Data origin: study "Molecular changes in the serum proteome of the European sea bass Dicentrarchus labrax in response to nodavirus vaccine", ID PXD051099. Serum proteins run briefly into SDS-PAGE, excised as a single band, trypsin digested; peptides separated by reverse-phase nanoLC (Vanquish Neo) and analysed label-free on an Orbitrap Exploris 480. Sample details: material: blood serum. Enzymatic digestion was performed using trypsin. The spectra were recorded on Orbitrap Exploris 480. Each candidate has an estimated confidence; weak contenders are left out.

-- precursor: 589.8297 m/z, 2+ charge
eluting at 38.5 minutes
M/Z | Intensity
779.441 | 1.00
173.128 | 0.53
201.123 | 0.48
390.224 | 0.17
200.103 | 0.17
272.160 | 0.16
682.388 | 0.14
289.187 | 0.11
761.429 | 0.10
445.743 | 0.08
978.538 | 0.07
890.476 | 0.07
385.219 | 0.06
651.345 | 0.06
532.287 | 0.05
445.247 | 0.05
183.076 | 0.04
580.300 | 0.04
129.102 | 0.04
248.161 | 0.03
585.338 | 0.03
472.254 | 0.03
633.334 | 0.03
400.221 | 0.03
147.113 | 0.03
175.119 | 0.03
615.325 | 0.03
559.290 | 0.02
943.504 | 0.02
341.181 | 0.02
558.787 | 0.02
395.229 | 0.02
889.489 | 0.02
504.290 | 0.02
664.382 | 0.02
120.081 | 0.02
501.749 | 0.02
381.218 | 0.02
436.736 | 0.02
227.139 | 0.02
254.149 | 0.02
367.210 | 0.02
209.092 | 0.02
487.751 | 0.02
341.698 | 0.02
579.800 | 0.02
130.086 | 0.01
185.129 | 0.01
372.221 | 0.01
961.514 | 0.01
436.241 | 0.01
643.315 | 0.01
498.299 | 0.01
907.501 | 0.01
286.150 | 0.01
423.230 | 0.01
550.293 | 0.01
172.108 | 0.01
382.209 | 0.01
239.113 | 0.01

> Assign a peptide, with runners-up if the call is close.
SLAQPPSLHTK, 99%

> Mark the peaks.
y1-H2O 129.102 | y1-NH3 130.086 | y1 147.113 | AQ-CO internal 172.108 | a2 173.128 | LA internal 185.129 | AQ internal 200.103 | b2 201.123 | HT internal 239.113 | y2 248.161 | b3-H2O 254.149 | b3 272.160 | y6++ 341.698 | y3-H2O 367.210 | a4 372.221 | y7-H2O++ 381.218 | b4-H2O 382.209 | y3 385.219 | y7++ 390.224 | PPSL internal 395.229 | b4 400.221 | y8-H2O++ 445.247 | y8-NH3++ 445.743 | y4 498.299 | PPSLH internal 532.287 | y5 585.338 | PPSLHT internal 633.334 | y6-H2O 664.382 | y6 682.388 | y7-H2O 761.429 | y7 779.441 | y8-H2O 889.489 | y8-NH3 890.476 | y8 907.501 | y9-NH3 961.514 | y9 978.538

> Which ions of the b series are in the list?
b2, b3 and b4.

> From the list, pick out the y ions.
y1, y2, y3, y4, y5, y6, y7, y8 and y9.

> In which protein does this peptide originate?
Alpha-2-macroglobulin (LOC127362163, A0A8P4KEH9), residues 457 to 467; number of other genes with the same peptide: 9.

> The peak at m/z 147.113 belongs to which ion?
That's y1 at m/z 147.113, in other words the last residue (K), charge 1+.